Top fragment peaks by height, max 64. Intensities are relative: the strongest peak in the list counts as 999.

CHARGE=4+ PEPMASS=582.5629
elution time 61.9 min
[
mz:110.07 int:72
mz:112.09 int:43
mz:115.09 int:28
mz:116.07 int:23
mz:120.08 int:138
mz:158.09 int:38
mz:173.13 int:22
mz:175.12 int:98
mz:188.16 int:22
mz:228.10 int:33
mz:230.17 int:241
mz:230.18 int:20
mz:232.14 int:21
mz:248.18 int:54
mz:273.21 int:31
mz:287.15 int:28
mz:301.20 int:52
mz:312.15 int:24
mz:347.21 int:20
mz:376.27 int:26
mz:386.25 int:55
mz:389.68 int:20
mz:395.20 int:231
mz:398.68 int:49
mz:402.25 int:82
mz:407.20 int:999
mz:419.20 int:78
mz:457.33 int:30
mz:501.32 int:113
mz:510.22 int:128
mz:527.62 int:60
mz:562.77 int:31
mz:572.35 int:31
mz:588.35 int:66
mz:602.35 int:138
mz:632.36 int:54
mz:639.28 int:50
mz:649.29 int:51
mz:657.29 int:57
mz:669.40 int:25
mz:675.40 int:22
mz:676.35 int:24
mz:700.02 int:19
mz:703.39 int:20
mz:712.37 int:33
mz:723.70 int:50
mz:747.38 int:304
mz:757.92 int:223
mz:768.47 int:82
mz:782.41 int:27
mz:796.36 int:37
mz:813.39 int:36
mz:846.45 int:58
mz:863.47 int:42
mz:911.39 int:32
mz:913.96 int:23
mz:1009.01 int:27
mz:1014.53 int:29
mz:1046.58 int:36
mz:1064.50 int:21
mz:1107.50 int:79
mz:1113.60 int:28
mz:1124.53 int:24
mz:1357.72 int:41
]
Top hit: [TMT6plex]-ATVMDVK[TMT6plex]PVDFRDYGR, 99%
PTMs: a TMT 6/10/11-plex tag on the N-terminus and a TMT 6/10/11-plex tag on K7
Formula: C98[13C]8H169N25[15N]2O29S
Precursor error: -12.2 ppm
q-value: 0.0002
From protein: Replication protein A 70 kDa DNA-binding subunit (Rpa1, Q8VEE4)
Residues the ladder does not order: P8-D10, F11-R12
Assigned peaks: 112.09 [Imm-R-NH3], 120.08 [Imm-F], 158.09 [y(1)-NH3], 175.12 [y(1)], 230.17 [whole tag], 232.14 [y(2)], 273.21 [a(1)], 301.20 [b(1)], 312.15 [internal PVD], 395.20 [y(3)], 398.68 [y(6)-NH3 2+], 402.25 [b(2)], 407.20 [y(6) 2+], 419.20 [internal DFR], 457.33 [internal VK[TMT6plex]], 501.32 [b(3)], 510.22 [y(4)], 527.62 [y(11) 3+], 562.77 [y(9) 2+], 572.35 [internal DVK[TMT6plex]], 602.35 [b(7) 2+], 632.36 [b(4)], 649.29 [y(5)-NH3], 669.40 [internal DVK[TMT6plex]P], 676.35 [y(15) 3+], 703.39 [internal MDVK[TMT6plex]], 747.38 [b(5)], 757.92 [b(10) 2+], 782.41 [y(11)-NH3 2+], 796.36 [y(6)-NH3], 813.39 [y(6)], 846.45 [b(6)], 911.39 [y(7)-NH3], 913.96 [y(13) 2+], 1107.50 [y(9)-NH3], 1124.53 [y(9)]

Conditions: Sample source (organism): Mus musculus. The sample: run type: fraction series; material: striatum; mixed conditions: vehicle + L-dopa and sitagliptin + L-dopa; fraction: fraction 11. The proteins were cleaved with trypsin. Fragmentation by HCD; spectra measured on Orbitrap Exploris 240.